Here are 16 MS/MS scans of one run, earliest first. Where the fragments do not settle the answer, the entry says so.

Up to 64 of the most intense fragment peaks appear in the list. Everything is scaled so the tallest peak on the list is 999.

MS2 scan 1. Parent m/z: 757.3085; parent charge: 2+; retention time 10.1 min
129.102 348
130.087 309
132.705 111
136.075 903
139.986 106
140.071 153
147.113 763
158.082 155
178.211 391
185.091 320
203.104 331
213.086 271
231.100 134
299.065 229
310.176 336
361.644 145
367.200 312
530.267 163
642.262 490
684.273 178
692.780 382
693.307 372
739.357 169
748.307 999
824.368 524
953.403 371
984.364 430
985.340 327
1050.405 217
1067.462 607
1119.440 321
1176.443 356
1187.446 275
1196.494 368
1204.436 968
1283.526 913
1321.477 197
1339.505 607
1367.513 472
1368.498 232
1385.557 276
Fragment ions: 147.113 (y1); 310.176 (y2); 367.200 (y3); 530.267 (y4); 953.403 (y8); 1067.462 (y9); 1196.494 (y10); 1283.526 (y11); 642.262 (y11(2+)); 692.780 (y12(2+)); 231.100 (b2); 984.364 (b9); 1204.436 (b11); 1367.513 (b12); 129.102 (y1-H2O); 130.087 (y1-NH3); 1050.405 (y9-NH3); 684.273 (y12-NH3(2+)); 213.086 (b2-H2O); 203.104 (a2); 1176.443 (a11); 1339.505 (a12); 748.307 (prec-H2O(2+)); 136.075 (imm. Y)
First choice: ETSENESANYGYK plus a sodium ion in place of a proton (+21.982 Da), site not determined
Match probability: 90%

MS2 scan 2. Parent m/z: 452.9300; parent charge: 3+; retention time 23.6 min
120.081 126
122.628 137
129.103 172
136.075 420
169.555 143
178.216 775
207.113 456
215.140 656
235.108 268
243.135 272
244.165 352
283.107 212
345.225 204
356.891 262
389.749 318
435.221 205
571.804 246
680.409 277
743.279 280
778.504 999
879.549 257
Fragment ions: 244.165 (y2); 778.504 (y7); 389.749 (y7(2+)); 879.549 (y8); 243.135 (b2); 129.103 (y1-H2O); 215.140 (a2); 207.113 (int SF-CO); 235.108 (int SF); 120.081 (imm. F)
First choice: LESFTPARPLPK with an M+1 precursor
Match probability: 90%
Chemical formula: C63H102N16O17
Theoretical neutral mass: 1354.7609 Da
Cleavages seen: 4 of 11
From protein: Uncharacterized protein (I4F81_001410, A0ACC3BLI4)

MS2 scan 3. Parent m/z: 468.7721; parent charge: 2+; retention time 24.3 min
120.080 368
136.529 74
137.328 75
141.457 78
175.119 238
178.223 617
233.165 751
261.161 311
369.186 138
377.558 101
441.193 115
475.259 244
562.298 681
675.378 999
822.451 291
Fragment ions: 175.119 (y1); 475.259 (y5); 562.298 (y6); 675.378 (y7); 822.451 (y8); 261.161 (b2); 233.165 (a2); 120.080 (imm. F)
First choice: IFLSGAATR with an M+1 precursor
Match probability: 99%
Chemical formula: C42H70N12O12
Theoretical neutral mass: 934.5236 Da
Cleavages seen: 5 of 8
From protein: Uncharacterized protein (I4F81_000155, A0ACC3BJ40)

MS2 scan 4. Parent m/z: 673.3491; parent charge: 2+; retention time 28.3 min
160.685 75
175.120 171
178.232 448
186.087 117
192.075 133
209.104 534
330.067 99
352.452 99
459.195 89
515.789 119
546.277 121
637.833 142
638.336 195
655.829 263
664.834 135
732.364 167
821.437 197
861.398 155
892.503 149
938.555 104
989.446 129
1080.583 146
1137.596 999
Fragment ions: 175.120 (y1); 821.437 (y7); 892.503 (y8); 1080.583 (y10); 1137.596 (y11); 637.833 (y12(2+)); 209.104 (b2); 664.834 (prec-NH3(2+)); 638.336 (y12(2+) 13C)
First choice: AHGSTAGVTEFLR
Match probability: 99%
Chemical formula: C58H92N18O19
Theoretical neutral mass: 1344.6786 Da
Cleavages seen: 6 of 12

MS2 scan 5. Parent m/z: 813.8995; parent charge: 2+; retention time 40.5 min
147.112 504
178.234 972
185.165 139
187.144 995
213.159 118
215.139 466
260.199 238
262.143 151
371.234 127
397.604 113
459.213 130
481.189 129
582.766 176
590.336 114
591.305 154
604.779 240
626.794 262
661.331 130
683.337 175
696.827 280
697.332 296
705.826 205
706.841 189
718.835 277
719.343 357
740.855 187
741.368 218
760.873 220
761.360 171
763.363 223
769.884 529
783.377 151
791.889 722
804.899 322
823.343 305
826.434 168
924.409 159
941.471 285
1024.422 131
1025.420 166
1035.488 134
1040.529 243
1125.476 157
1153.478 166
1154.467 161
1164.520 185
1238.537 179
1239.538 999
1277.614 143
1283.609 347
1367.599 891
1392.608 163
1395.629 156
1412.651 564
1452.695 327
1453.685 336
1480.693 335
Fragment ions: 147.112 (y1); 260.199 (y2); 941.471 (y8); 1040.529 (y9); 1283.609 (y11); 1412.651 (y12); 706.841 (y12(2+)); 763.363 (y13(2+)); 215.139 (b2); 459.213 (b4); 823.343 (b7); 924.409 (b8); 1239.538 (b11); 1367.599 (b12); 1480.693 (b13); 371.234 (y3-NH3); 1395.629 (y12-NH3); 187.144 (a2); 1452.695 (a13); 804.899 (prec-H2O(2+))
First choice: TLEDQVDTLSDQIK with a sodium ion in place of a proton (+21.982 Da) (unlocalised)
Match probability: 90%
From protein: ATP synthase subunit b', chloroplastic (atpG, M9PQX2)

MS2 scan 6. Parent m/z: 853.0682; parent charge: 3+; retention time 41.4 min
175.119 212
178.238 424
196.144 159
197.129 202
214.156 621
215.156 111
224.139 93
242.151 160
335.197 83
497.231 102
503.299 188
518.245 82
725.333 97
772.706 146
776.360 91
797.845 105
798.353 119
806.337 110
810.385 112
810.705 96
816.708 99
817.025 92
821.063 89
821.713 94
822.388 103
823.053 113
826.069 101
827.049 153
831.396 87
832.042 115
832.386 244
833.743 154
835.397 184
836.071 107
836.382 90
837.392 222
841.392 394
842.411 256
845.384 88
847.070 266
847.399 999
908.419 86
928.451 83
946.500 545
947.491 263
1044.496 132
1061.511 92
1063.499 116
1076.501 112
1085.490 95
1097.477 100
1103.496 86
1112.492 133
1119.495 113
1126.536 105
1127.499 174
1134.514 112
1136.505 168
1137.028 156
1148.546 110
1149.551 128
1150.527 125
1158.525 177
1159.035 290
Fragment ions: 175.119 (y1); 503.299 (y4); 946.500 (y8); 1061.511 (y9); 1148.546 (y10); 1158.525 (y20(2+)); 810.385 (y21(3+)); 242.151 (b2); 1134.514 (b9); 806.337 (b14(2+)); 1044.496 (y9-NH3); 224.139 (b2-H2O); 797.845 (b14-NH3(2+)); 214.156 (a2); 847.070 (prec-H2O(3+)); 847.399 (prec-NH3(3+)); 798.353 (b14-NH3(2+) 13C); 1149.551 (y10 13C); 1159.035 (y20(2+) 13C)
First choice: QIFSEHQILSSTSDSNLESQLR, carrying a calcium ion in place of two protons (+37.947 Da) at an undetermined site
Match probability: 40%

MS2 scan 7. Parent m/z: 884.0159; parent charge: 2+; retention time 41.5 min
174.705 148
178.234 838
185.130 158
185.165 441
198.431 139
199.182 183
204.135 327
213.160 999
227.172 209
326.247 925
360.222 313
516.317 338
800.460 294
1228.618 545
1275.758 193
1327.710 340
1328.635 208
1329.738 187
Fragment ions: 204.135 (y2); 360.222 (y4); 516.317 (y6); 800.460 (y9); 1228.618 (y13); 1327.710 (y14); 213.160 (b2); 326.247 (b3); 185.165 (a2)
First choice: VILIVGNEQGQVGVGVGK with an M+1 precursor
Match probability: 85%
Runners-up: VILVIGNEQGQVGVGVGK with an M+1 precursor - 5%
Chemical formula: C78H136N22O24
Theoretical neutral mass: 1765.0098 Da
Cleavages seen: 8 of 17
From protein: Small ribosomal subunit protein uS5c (rps5, M9PS08)

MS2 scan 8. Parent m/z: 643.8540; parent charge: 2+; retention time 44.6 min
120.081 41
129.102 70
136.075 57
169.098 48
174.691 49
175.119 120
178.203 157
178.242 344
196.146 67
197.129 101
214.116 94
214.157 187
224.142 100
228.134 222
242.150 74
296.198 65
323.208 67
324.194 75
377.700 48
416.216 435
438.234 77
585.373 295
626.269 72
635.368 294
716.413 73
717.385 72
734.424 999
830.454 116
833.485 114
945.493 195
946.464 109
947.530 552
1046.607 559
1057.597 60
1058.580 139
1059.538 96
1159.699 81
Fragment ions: 175.119 (y1); 585.373 (y5); 716.413 (y6); 830.454 (y7); 945.493 (y8); 1058.580 (y9); 228.134 (b2); 323.208 (b3-H2O); 324.194 (b3-NH3); 438.234 (b4-H2O)
First choice: LNLDNMPLVTR with an M+1 precursor
Match probability: 99%
Chemical formula: C55H96N16O17S
Theoretical neutral mass: 1284.6860 Da
Cleavages seen: 6 of 10
From protein: Uncharacterized protein (I4F81_000170, A0ACC3BJ50)

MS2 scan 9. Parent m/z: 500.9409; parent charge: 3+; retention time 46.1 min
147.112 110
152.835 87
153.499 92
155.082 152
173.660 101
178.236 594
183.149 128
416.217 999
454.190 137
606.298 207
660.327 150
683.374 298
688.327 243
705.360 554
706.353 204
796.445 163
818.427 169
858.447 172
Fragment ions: 147.112 (y1); 416.217 (y4); 683.374 (y7); 796.445 (y8); 606.298 (b5); 705.360 (b6); 818.427 (b7); 688.327 (b6-NH3); 858.447 (b8-NH3); 155.082 (int GP)
First choice: QDNILVIGPIPGDK with a sodium ion in place of a proton (+21.982 Da) (unlocalised)
Match probability: 40%

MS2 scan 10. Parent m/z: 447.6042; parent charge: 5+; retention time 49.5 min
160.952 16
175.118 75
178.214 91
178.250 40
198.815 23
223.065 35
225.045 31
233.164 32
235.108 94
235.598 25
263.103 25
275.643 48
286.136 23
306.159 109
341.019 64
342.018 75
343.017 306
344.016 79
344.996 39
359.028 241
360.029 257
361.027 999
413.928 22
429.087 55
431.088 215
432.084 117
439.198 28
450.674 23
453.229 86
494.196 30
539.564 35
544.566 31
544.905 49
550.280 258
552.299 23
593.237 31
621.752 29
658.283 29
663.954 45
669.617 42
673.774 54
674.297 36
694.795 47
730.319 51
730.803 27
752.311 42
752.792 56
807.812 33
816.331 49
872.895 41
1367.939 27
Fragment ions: 175.118 (y1); 306.159 (y2); 453.229 (y3); 550.280 (y4); 275.643 (y4(2+)); 816.331 (y13(2+)); 544.566 (y13(3+)); 872.895 (y14(2+)); 669.617 (y16(3+)); 621.752 (b11(2+)); 544.905 (y13(3+) 13C)
First choice: GGLDFLKDDENINSQPFMR plus a calcium ion in place of two protons (+37.947 Da), site not determined
Match probability: 90%

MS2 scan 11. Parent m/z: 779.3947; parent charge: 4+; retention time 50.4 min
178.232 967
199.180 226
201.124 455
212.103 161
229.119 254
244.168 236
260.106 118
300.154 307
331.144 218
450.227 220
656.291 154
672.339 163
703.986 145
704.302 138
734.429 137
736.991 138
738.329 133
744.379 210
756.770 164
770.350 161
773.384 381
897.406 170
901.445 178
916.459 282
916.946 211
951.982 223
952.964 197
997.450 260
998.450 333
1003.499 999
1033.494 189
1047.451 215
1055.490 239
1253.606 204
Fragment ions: 450.227 (y4); 1003.499 (y9); 916.459 (y16(2+)); 951.982 (y17(2+)); 229.119 (b2); 300.154 (b3); 672.339 (b6); 901.445 (b9); 201.124 (a2); 331.144 (int AMQ)
First choice: DIAMQIAASPNVAYVSTQHIPDEVISSEK with an M+1 precursor
Match probability: 90%
Chemical formula: C135H217N35O47S
Theoretical neutral mass: 3112.5387 Da
Cleavages seen: 8 of 28
From protein: Multifunctional fusion protein (tsf, M9PRZ8)

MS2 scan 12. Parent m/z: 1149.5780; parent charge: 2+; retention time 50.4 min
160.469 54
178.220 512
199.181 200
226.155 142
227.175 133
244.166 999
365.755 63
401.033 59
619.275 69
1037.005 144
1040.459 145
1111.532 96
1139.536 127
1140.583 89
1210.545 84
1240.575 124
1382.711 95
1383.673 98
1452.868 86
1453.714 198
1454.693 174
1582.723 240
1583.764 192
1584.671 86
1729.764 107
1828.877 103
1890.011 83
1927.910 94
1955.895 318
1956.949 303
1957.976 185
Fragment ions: 244.166 (y2); 1139.536 (y11); 1453.714 (y15); 227.175 (b2); 1955.895 (b19); 226.155 (y2-H2O); 199.181 (a2); 1927.910 (a19); 1140.583 (prec-H2O(2+))
First choice: IIFDNLEASGVVATASSEEVPK and a sodium ion in place of a proton (+21.982 Da), position not fixed by the fragments
Match probability: 40%

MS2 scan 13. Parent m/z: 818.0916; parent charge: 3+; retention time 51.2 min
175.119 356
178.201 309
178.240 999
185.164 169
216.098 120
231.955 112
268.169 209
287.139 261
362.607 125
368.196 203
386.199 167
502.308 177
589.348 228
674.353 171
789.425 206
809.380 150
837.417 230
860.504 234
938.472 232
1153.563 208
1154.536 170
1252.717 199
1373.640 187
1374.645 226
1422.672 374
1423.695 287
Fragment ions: 175.119 (y1); 502.308 (y4); 674.353 (y6); 837.417 (y7); 938.472 (y8); 1153.563 (y10); 1373.640 (y12); 216.098 (b3); 287.139 (b4); 386.199 (b5); 368.196 (b5-H2O); 268.169 (int PAV); 1374.645 (y12 13C)
First choice: SAGAVLPAVVNVGYNTTYGDVVER with an M+1 precursor
Match probability: 90%
Chemical formula: C108H171N29O36
Theoretical neutral mass: 2450.2442 Da
Cleavages seen: 10 of 23
From protein: Uncharacterized protein (I4F81_008078, A0ACC3C711)

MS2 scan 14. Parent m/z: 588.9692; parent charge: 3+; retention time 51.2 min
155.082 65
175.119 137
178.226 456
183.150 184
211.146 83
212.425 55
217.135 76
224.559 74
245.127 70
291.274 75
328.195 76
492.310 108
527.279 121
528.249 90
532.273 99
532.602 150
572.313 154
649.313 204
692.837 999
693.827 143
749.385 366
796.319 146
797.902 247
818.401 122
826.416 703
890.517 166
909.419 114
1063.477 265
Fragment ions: 175.119 (y1); 818.401 (y8); 649.313 (y12(2+)); 692.837 (y13(2+)); 749.385 (y14(2+)); 797.902 (y15(2+)); 532.273 (y15(3+)); 826.416 (y16(2+)); 328.195 (y3-NH3); 572.313 (y5-NH3); 155.082 (int GP); 183.150 (int PL-CO); 211.146 (int PL)
First choice: IGPLSLESQGGDPFLGR + a sodium ion in place of a proton (+21.982 Da) (site open)
Match probability: 35%

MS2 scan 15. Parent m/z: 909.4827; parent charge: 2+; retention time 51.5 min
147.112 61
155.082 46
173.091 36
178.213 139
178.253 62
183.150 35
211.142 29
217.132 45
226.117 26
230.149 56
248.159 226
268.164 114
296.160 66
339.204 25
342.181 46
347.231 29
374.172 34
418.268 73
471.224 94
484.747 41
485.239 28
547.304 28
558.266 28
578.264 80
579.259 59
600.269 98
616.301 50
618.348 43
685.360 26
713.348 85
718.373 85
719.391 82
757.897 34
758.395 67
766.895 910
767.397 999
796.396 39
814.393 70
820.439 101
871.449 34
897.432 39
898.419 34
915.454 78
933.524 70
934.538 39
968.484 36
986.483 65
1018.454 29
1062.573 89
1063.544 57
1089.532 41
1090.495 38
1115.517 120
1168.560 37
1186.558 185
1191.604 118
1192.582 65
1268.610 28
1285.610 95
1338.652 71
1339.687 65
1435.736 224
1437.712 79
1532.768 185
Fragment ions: nothing assigned
First choice: unassigned

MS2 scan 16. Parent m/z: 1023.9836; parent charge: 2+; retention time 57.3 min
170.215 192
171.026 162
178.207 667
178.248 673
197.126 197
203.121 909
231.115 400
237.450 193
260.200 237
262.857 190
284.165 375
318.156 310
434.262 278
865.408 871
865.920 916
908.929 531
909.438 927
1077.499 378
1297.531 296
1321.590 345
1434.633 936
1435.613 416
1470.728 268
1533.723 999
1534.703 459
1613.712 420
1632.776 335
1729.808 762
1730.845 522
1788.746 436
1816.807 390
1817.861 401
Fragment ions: 260.200 (y2); 434.262 (y4); 1434.633 (y12); 1533.723 (y13); 1632.776 (y14); 1729.808 (y15); 865.408 (y15(2+)); 908.929 (y16(2+)); 231.115 (b2); 1321.590 (b12); 1613.712 (b14); 203.121 (a2); 909.438 (y16(2+) 13C)
First choice: MVSPVVDEIAEEYESSIK with a sodium ion in place of a proton (+21.982 Da); the site is not settled
Match probability: 40%

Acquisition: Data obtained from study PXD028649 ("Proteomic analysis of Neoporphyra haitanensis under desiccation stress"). The sample comes from Pyropia haitanensis. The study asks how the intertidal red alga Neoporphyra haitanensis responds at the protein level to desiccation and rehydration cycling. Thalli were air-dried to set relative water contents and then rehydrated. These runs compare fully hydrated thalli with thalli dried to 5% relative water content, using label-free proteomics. The digestion used trypsin. Instrument: Orbitrap Fusion Lumos; fragmentation: HCD.